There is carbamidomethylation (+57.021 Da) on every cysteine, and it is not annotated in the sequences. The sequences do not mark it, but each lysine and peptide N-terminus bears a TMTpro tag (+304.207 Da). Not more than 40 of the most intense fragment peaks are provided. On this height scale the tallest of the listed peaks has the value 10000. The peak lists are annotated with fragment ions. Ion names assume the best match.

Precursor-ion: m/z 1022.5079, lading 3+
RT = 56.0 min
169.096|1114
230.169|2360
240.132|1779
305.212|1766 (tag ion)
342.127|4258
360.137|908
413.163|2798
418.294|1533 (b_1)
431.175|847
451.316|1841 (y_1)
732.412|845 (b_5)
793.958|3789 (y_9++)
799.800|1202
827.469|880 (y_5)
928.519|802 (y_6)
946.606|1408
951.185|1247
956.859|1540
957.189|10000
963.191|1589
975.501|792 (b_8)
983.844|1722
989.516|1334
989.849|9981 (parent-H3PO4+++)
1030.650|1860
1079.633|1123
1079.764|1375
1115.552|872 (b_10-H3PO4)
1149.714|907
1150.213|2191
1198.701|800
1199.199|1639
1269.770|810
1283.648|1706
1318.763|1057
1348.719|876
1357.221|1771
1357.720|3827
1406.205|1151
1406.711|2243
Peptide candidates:
1. LGAGEGGEAS(+79.97)VS(+79.97)PEKTSTTSK, fairly high, 90%
Monoisotopic mass: 3064.5188 Da | Error: -5.5 ppm | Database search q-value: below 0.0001 | Protein match: Treacle protein (TCOF1, Q13428) | Taxon: Homo sapiens | Residues the ladder does not order: G2-E5, G6-E8, A9-S12, P13-K15, S17-S20

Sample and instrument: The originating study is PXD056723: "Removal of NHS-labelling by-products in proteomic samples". Organisms in this study: Homo sapiens and Bos taurus. The sample: strain: Expi293; material: cell line tryptic peptides; treatment: pooled quench conditions; extract: phosphopeptide enriched (Zr IMAC); pooled channels: Tris, hydroxylamine, methylamine quench. Enzyme: trypsin. The measurements used Orbitrap Ascend as the mass spectrometer and HCD for fragmentation.